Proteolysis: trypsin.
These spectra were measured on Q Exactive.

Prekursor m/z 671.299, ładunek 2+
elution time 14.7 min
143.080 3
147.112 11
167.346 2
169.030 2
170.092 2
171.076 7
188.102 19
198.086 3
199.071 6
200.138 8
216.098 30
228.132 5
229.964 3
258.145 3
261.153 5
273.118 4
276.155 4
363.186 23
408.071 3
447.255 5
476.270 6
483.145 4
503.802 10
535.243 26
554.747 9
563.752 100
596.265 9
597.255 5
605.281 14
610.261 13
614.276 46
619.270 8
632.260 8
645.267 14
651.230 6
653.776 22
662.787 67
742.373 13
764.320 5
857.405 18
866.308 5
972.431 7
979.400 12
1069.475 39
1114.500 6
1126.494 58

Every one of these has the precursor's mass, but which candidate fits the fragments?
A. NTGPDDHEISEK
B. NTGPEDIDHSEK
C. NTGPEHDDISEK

Choice A (NTGPDDHEISEK). Tally of matched b and y ions: 15 for A, 12 for B and 13 for C.

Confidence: 99%
Assigned peaks: 147.11 is y1; 188.10 is a2; 198.09 is b2-H2O; 199.07 is b2-NH3; 216.10 is b2; 258.15 is y2-H2O; 273.12 is b3; 276.16 is y2; 363.19 is y3; 476.27 is y4; 535.24 is y9 2+; 554.75 is y10-H2O 2+; 563.75 is y10 2+; 614.28 is y11 2+; 662.79 is parent-NH3 2+; 742.37 is y6; 857.41 is y7; 972.43 is y8; 979.40 is b9; 1069.48 is y9; 1126.49 is y10